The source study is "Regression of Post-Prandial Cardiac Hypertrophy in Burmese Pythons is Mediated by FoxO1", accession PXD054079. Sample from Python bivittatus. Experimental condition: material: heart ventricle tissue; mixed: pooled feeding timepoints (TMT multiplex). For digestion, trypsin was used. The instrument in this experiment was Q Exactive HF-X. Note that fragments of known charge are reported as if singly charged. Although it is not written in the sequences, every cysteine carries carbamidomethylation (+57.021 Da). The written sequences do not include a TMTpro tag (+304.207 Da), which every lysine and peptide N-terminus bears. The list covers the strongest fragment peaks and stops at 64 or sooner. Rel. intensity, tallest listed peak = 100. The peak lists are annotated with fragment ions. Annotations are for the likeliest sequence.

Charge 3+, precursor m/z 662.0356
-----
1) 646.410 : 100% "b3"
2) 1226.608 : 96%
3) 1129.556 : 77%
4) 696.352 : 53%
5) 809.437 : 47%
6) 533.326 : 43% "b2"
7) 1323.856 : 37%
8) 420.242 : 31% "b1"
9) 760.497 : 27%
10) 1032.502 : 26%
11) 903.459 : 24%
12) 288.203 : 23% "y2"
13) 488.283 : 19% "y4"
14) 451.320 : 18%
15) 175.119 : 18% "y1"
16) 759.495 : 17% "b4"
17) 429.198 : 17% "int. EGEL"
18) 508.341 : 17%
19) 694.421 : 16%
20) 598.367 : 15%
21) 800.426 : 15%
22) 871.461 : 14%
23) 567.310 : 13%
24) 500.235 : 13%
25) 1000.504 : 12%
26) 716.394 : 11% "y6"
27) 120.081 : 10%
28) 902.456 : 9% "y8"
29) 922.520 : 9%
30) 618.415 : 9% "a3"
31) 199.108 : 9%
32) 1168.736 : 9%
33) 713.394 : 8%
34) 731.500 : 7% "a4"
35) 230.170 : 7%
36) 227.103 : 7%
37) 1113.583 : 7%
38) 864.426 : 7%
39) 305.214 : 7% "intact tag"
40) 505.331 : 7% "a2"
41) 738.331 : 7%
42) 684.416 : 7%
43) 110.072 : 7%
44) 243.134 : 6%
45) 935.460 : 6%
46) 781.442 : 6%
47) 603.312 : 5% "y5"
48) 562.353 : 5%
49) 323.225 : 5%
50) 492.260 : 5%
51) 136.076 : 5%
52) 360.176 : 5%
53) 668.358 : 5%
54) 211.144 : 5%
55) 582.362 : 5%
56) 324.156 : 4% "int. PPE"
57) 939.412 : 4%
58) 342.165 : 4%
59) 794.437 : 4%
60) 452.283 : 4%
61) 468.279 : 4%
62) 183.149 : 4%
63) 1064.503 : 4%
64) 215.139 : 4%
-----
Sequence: DILIPPEGELDAELR, 99%
Chemical formula: C82[13C]7H147N19[15N]2O29
Precursor mass error: +0.0 ppm
Explained intensity: 32%
Backbone bonds with an ion: 10 of 14
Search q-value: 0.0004
Protein match: Titin (TTN, A0A9F5I8Y1)
Neutral mass: 1983.085 Da
Order not shown by the fragments: P5-E7, G8-E9, A12-E13